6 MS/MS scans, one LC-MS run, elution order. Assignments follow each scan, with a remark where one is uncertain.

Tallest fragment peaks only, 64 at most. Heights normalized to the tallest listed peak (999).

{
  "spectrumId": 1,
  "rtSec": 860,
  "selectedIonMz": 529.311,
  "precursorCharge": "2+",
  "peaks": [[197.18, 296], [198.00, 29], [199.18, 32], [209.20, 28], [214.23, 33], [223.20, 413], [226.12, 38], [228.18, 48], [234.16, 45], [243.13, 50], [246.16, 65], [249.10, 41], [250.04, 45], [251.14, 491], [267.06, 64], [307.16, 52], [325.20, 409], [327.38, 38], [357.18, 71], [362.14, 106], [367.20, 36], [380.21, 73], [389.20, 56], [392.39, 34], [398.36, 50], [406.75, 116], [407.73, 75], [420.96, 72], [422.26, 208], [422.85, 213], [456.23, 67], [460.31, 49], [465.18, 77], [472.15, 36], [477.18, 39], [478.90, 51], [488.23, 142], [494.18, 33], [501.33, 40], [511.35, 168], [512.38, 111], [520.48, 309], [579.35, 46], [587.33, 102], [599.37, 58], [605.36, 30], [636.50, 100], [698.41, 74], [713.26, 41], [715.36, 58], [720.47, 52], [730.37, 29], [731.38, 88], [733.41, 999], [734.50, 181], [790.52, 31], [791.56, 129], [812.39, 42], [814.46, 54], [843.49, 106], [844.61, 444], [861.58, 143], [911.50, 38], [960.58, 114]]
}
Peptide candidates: {"PVQPGPHVVK": "99%"}
Share of listed intensity explained: 45% | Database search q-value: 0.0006 | Organism: Mus musculus | Neutral mass: 1056.607 Da
Labelled peaks: b2 197.18 | y2-H2O 228.18 | y2 246.16 | b3-H2O 307.16 | b3 325.20 | y7++ 367.20 | b8++ 406.75 | b4 422.26 | p-H2O++ 520.48 | y5 579.35 | y6 636.50 | y7 733.41 | y7 iso1 734.50 | b8 812.39 | y8-H2O 843.49 | y8 861.58 | b9 911.50 | y9 960.58

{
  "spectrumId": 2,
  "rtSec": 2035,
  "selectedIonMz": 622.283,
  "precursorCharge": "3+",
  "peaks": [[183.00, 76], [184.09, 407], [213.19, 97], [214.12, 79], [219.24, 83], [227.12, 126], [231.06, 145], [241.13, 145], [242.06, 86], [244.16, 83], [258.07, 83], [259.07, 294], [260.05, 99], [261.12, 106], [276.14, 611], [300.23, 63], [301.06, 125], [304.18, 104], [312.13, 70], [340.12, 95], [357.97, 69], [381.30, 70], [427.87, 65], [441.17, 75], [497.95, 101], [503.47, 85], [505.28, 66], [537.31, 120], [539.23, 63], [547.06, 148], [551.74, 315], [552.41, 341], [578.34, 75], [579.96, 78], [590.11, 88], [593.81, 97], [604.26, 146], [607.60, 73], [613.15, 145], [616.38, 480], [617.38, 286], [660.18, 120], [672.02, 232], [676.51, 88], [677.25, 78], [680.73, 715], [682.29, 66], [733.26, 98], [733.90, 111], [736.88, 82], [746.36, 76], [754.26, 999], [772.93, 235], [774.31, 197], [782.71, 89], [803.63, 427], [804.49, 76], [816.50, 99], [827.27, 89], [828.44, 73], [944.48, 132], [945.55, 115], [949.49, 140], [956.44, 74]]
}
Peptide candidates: {"EEVFQEPAEEERDTR at M+1": "95%", "EEVFQ[Deamidated]EPAEEERDTR": "5%"}
Share of listed intensity explained: 40% | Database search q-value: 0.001 | Organism: Mus musculus | Neutral mass: 1863.827 Da (M+1 peak)
Labelled peaks (best match): a2 231.06 | b2-H2O 241.13 | y2-H2O 258.07 | b2 259.07 | y2 276.14 | b3-H2O 340.12 | b3 357.97 | y8++ 503.47 | b4 505.28 | y9++ 551.74 | y5 676.51 | y11++ 680.73 | y12++ 754.26 | y13++ 803.63

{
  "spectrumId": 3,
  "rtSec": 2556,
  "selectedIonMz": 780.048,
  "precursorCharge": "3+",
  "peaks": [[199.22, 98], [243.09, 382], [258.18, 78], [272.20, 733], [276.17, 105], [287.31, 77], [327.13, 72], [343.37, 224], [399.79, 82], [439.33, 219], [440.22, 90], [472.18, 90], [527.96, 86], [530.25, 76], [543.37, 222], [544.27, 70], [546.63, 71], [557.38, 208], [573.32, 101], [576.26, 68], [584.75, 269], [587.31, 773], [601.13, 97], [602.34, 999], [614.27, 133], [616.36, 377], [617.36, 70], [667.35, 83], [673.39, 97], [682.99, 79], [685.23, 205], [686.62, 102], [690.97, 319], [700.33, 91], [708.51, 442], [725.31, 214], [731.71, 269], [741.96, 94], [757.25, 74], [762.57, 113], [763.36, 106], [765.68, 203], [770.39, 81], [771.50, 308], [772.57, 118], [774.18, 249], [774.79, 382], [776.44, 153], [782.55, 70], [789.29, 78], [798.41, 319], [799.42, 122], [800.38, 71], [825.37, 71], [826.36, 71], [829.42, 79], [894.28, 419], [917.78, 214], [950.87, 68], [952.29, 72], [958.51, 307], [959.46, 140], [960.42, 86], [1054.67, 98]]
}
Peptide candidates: {"DRTQIAIC[Carbamidomethyl]PN[Deamidated]NHEVHIYEK": "80%", "DRTQIAIC[Carbamidomethyl]PNN[Deamidated]HEVHIYEK": "15%"}
Neutral mass: 2337.122 Da
Labelled peaks (best match): y2-H2O 258.18 | b2 272.20 | y2 276.17 | b6++ 343.37 | b7++ 399.79 | y3 439.33 | y3 iso1 440.22 | y8++ 527.96 | y9++ 584.75 | b5 614.27 | b6-H2O 667.35 | b6 685.23 | y11++ 690.97 | b18+++ 731.71 | y18+++ 741.96 | p-H2O+++ 774.18 | b7 798.41 | b7 iso1 799.42 | b14++ 825.37 | b15++ 894.28 | b16++ 950.87 | b8 958.51 | b8 iso1 959.46 | y8 1054.67

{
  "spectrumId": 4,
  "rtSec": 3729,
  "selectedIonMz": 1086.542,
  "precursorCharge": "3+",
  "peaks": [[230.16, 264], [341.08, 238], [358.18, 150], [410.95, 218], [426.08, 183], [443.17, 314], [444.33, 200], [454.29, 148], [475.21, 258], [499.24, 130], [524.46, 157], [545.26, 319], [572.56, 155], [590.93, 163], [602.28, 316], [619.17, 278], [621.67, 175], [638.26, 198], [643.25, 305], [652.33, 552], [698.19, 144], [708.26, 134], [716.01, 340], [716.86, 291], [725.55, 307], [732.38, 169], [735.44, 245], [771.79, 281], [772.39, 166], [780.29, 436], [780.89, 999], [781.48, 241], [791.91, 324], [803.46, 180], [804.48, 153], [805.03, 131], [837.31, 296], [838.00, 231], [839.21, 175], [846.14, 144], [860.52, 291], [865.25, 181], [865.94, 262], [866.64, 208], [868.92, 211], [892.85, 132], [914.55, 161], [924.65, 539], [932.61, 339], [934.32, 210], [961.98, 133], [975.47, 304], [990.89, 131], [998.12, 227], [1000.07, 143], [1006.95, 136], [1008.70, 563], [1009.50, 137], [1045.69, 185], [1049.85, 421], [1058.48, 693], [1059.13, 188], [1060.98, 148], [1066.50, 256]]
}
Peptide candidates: {"HTHVQDGEAGGITQ[Deamidated]QIGATNVPLEAINEQTK": "45%", "HTHVQDGEAGGITQQIGATN[Deamidated]VPLEAINEQTK": "25%", "HTHVQDGEAGGITQQ[Deamidated]IGATNVPLEAINEQTK": "15%", "HTHVQDGEAGGITQQIGATNVPLEAINEQTK at M+1": "10%"}
Organism: Mus musculus | Neutral mass: 3256.604 Da
Labelled peaks (best match): y2-H2O 230.16 | b3-H2O or y3-H2O 358.18 | b4 475.21 | b11++ 545.26 | y5 619.17 | b13++ 652.33 | y6 732.38 | b15++ 780.89 | y7 803.46 | b17++ 865.94 | y8-H2O 914.55 | y8 932.61 | b9 975.47 | y9 1045.69 | b21++ 1058.48

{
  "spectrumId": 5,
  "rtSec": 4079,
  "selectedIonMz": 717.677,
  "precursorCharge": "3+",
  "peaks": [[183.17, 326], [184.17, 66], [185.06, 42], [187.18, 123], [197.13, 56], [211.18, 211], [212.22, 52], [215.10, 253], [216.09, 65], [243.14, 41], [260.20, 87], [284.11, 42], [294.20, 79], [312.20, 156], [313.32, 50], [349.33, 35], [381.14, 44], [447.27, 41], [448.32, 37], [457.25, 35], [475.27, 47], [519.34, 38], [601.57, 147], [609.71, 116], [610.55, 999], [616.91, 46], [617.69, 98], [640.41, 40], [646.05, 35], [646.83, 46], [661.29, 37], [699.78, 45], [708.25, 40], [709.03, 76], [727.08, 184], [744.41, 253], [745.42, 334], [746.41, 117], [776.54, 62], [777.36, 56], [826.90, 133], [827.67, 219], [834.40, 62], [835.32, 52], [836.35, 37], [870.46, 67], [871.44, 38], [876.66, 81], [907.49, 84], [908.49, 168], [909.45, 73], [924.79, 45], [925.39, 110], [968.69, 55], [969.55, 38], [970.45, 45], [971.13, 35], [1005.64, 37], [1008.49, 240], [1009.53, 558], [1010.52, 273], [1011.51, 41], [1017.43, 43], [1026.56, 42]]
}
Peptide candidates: {"VDSPVTVC[Carbamidomethyl]GDIHGQFYDLK at M+1": "70%", "VDSPVTVC[Carbamidomethyl]GDIHGQ[Deamidated]FYDLK": "15%"}
Organism: Mus musculus | Neutral mass: 2150.009 Da (M+1 peak)
Labelled peaks (best match): a2 187.18 | b2-H2O 197.13 | b2 215.10 | y2-NH3 243.14 | y2 260.20 | b3-H2O 284.11 | b4-H2O 381.14 | y11++ 646.83 | y12++ 727.08 | y13++ 776.54 | y14++ 826.90 | y7 870.46 | y7 iso1 871.44 | y15++ 876.66 | y16++ 925.39 | y17++ 968.69

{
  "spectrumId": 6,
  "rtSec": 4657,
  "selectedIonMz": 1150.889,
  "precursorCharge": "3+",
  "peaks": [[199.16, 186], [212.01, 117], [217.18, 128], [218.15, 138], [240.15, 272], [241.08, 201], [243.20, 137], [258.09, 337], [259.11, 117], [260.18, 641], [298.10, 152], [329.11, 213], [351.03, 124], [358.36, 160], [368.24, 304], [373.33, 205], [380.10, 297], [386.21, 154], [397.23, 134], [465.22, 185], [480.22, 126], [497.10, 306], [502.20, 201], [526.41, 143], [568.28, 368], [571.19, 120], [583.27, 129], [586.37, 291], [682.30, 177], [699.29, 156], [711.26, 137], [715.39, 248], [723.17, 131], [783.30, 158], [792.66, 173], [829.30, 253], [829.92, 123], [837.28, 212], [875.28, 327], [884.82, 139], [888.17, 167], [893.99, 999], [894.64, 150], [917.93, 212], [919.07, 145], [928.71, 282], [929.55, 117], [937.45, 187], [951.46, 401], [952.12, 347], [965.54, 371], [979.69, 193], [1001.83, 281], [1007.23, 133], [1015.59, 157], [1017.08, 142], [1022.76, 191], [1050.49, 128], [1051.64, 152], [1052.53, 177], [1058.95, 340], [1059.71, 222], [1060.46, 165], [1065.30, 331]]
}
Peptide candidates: {"EQQEAIEHIDEVQN[Deamidated]EIDRLNEQASEEILK": "75%", "EQQEAIEHIDEVQNEIDRLN[Deamidated]EQASEEILK": "10%"}
Neutral mass: 3449.645 Da
Labelled peaks (best match): b2-H2O 240.15 | b2 258.09 | y2 260.18 | b3-H2O 368.24 | y3 373.33 | b3 386.21 | y4 502.20 | b5-H2O 568.28 | b5 586.37 | b6-NH3 682.30 | b6 699.29 | y22+++ 875.28 | y15++ 893.99 | y16++ 951.46 | b8 965.54 | y17++ 1015.59 | y26+++ 1022.76 | y18++ 1065.30

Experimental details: The sample originates from Mus musculus. Experimental condition: material: oncogene-expressing (E1A, HRas G12V) mouse embryonic fibroblasts; genotype: control shRNA (Renilla); medium: DMEM with 10% FBS. Cleavage enzyme: trypsin. Precursors were fragmented using HCD; instrument: Orbitrap Eclipse. Fragments were measured at unit resolution, so match them within 0.5 m/z.